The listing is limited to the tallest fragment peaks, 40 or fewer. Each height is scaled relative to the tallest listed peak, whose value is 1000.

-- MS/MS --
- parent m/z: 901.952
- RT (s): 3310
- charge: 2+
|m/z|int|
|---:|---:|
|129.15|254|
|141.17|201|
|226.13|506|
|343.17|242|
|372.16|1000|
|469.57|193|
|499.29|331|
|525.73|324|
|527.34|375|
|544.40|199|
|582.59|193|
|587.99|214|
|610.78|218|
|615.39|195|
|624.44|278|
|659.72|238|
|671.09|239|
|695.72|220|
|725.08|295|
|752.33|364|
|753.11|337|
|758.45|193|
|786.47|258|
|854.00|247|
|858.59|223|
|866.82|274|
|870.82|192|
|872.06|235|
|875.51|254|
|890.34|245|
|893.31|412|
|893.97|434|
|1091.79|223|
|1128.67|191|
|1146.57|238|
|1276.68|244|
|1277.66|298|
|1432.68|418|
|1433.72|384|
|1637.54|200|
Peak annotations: 129.15 (y1-H2O) | 141.17 (a2) | 343.17 (a4) | 372.16 (y3) | 499.29 (a6) | 527.34 (b6) | 752.33 (y14^2+) | 758.45 (y7) | 786.47 (b8) | 866.82 (y16^2+) | 893.31 (precursor-H2O^2+) | 1128.67 (y10-NH3) | 1276.68 (y11) | 1432.68 (y13) | 1433.72 (y13 M+1)
Sequence: APMAGVMQQMGLTDPKK
Certainty: firm, 99%
Mods: none; Explained intensity: 44%; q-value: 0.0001; Measured neutral mass: 1801.889 Da; Order taken from the database: P2-M3, G5-V6, M7-Q8, Q9-M10, G11-D14, P15-K17

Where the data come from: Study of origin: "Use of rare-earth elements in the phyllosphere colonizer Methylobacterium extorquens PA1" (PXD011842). The sample was sourced from Methylorubrum extorquens PA1. The sample: strain: PA1; material: bacterial cells; setting: in planta (Arabidopsis thaliana phyllosphere). Cleaved with trypsin. Note that the data were acquired on Orbitrap Fusion with HCD fragmentation. Fragment m/z values are accurate only to about 0.5.